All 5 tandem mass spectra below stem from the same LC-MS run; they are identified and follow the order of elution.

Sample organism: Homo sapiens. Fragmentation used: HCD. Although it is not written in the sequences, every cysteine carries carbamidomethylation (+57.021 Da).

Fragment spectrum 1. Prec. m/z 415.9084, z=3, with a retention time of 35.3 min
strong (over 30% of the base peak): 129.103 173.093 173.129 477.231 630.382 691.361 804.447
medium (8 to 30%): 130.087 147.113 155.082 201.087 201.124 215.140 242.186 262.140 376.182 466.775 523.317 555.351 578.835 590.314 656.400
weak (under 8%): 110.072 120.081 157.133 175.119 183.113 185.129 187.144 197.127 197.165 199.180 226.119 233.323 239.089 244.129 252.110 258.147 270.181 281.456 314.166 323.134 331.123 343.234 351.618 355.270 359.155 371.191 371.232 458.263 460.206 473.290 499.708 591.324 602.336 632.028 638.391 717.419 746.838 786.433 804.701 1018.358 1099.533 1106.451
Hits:
1. KANKITITNDK (90%)
Precursor error: -4.4 ppm | Residues whose order the peaks leave open: K1-N3
Ions assigned: y1-18 (129.103), y1-17 (130.087), y1 (147.113), b2-17 (183.113), IT-28 internal (187.144), IT-18 internal (197.127), IT internal (215.140), KI internal (242.186), y2-18 (244.129), y2 (262.140), TND internal (331.123), KIT internal (343.234), y3-17 (359.155), y3 (376.182), y8-17(2+) (458.263), y4-17 (460.206), y8(2+) (466.775), y4 (477.231), y5 (590.314), b6-18 (638.391), y6 (691.361), y7-18 (786.433), y7 (804.447)

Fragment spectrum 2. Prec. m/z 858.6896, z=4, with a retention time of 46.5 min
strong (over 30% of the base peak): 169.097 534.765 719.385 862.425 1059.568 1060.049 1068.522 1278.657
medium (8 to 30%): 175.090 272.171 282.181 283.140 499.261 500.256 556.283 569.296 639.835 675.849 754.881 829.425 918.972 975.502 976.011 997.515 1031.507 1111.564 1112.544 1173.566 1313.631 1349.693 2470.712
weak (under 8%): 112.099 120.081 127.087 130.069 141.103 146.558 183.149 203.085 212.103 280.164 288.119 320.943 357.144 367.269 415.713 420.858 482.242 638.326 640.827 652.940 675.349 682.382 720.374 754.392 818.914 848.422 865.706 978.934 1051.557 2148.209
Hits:
1. IQAQTAFSANPANPAILSEASAPIPHDGNLYPR (90%)
Precursor error: +0.7 ppm | Protein: Syntenin-1 (SDCBP, O00560) | Residues: 16-48 | Residues whose order the peaks leave open: I1-N13, P14-A15, A20-S21, P23-I24, P25-D27, G28-Y31, P32-R33
Ions assigned: imm. F (120.081), PA-28 internal (141.103), PA internal (169.097), NP internal (212.103), y2 (272.171), PAI internal (282.181), ANP internal (283.140), SEA internal (288.119), y9(2+) (534.765), y11(2+) (639.835), y12(2+) (675.349), y6 (719.385), y14(2+) (754.392), y15(2+) (818.914), b8-18 (829.425), y16(2+) (862.425), y17(2+) (918.972), y18(2+) (975.502), y20(2+) (1059.568), y9 (1068.522), b11-18 (1111.564), b11-17 (1112.544), y11 (1278.657), y12 (1349.693)

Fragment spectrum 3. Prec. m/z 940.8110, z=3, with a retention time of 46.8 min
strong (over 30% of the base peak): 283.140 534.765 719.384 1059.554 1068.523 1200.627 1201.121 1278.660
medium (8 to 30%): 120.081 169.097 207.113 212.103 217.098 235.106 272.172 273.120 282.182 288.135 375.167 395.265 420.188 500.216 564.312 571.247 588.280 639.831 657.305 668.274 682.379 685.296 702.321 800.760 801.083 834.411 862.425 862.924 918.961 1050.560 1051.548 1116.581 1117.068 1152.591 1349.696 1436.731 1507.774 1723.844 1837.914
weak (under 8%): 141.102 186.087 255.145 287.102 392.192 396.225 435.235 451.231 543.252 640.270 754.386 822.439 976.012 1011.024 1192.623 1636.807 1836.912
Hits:
1. FSANPANPAILSEASAPIPHDGNLYPR with an M+1 precursor (90%)
Protein: Syntenin-1 (SDCBP, O00560) | Residues: 22-48 | Residues whose order the peaks leave open: F1-S2, A3-N4, P5-A6, A9-I10, P17-I18, P19-H20, G22-L24, P26-R27
Ions assigned: imm. F (120.081), PA-28 internal (141.102), PA internal (169.097), AN internal (186.087), a2 (207.113), NP internal (212.103), b2-18 (217.098), b2 (235.106), y2-17 (255.145), y2 (272.172), SAN internal (273.120), PAI internal (282.182), ANP internal (283.140), b3-18 (288.135), a4 (392.192), PAIL internal (395.265), NPAI internal (396.225), b4 (420.188), y3 (435.235), PANPA internal (451.231), b5-17 (500.216), y9(2+) (534.765), PANPAI internal (564.312), b6-17 (571.247), b6 (588.280), y11(2+) (639.831), b7-17 (685.296), b7 (702.321), y6 (719.384), y14(2+) (754.386), y7 (834.411), y16(2+) (862.425), y16(2+) isotope (862.924), y17(2+) (918.961), y19(2+) (1011.024), y20(2+) (1059.554), y9 (1068.523), y21(2+) (1116.581), y23(2+) (1200.627), y23(2+) isotope (1201.121), y11 (1278.660), y12 (1349.696), y13 (1436.731), y14 (1507.774), y15 (1636.807), y16 (1723.844), y17 (1836.912), y17 isotope (1837.914)

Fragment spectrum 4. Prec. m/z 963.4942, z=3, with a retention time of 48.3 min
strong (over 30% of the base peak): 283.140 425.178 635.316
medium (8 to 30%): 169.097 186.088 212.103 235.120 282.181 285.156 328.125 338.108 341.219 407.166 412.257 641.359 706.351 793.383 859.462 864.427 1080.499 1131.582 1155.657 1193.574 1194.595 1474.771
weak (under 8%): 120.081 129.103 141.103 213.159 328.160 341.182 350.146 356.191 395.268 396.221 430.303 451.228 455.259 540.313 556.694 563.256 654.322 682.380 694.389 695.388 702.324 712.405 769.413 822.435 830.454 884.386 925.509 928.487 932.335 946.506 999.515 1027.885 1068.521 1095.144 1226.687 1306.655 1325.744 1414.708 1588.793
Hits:
1. VIQAQTAFSANPANPAILSEASAPIPHDG with an M+1 precursor (90%)
Protein: Syntenin-1 (SDCBP, O00560) | Residues: 15-43 | Residues whose order the peaks leave open: V1-I2, A10-N11, P12-A13, P15-A16, S19-E20, P24-I25, H27-G29
Ions assigned: imm. F (120.081), PA-28 internal (141.103), PA internal (169.097), AN internal (186.088), NP internal (212.103), b2 (213.159), PH internal (235.120), PAI internal (282.181), ANP internal (283.140), y3 (328.125), QAQ internal (328.160), b3 (341.219), PHD internal (350.146), PAIL internal (395.268), y4-18 (407.166), b4 (412.257), y4 (425.178), PANPA internal (451.228), b5 (540.313), y6 (635.316), b6 (641.359), b7-18 (694.389), b7-18 isotope (695.388), y7 (706.351), b7 (712.405), y8 (793.383), b8 (859.462), y9 (864.427), b9-18 (928.487), b9 (946.506), b10-18 (999.515), y11 (1080.499), b11 (1131.582), y12 (1193.574), y13 (1306.655), y15 (1474.771), y16 (1588.793)

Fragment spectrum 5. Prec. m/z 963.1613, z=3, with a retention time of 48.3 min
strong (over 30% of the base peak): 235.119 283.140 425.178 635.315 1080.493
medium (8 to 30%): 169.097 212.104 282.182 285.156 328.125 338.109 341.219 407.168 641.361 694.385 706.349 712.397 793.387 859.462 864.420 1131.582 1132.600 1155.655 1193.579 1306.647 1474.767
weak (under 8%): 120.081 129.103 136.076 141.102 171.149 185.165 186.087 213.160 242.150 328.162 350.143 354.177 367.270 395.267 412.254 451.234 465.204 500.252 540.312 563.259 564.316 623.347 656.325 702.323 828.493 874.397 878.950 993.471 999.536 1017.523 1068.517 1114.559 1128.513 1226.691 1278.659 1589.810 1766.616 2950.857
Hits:
1. VIQAQTAFSANPANPAILSEASAPIPHDG (99%)
Precursor error: +3.8 ppm | Protein: Syntenin-1 (SDCBP, O00560) | Residues: 15-43 | Residues whose order the peaks leave open: V1-I2, S9-A10, P12-N14, P15-A16, P24-I25, H27-G29
Ions assigned: imm. F (120.081), PA-28 internal (141.102), PA internal (169.097), a2 (185.165), AN internal (186.087), NP internal (212.104), b2 (213.160), PH internal (235.119), IQ internal (242.150), PAI internal (282.182), ANP internal (283.140), y3 (328.125), QAQ internal (328.162), b3 (341.219), PHD internal (350.143), ANPA internal (354.177), PAIL internal (395.267), y4-18 (407.168), b4 (412.254), y4 (425.178), b5 (540.312), PANPAI internal (564.316), b6-18 (623.347), y6 (635.315), b6 (641.361), b7-18 (694.385), y7 (706.349), b7 (712.397), y8 (793.387), b8 (859.462), y9 (864.420), y18(2+) (878.950), y10 (993.471), b10-18 (999.536), b10 (1017.523), y11 (1080.493), b11-17 (1114.559), b11 (1131.582), y12 (1193.579), y13 (1306.647), y15 (1474.767)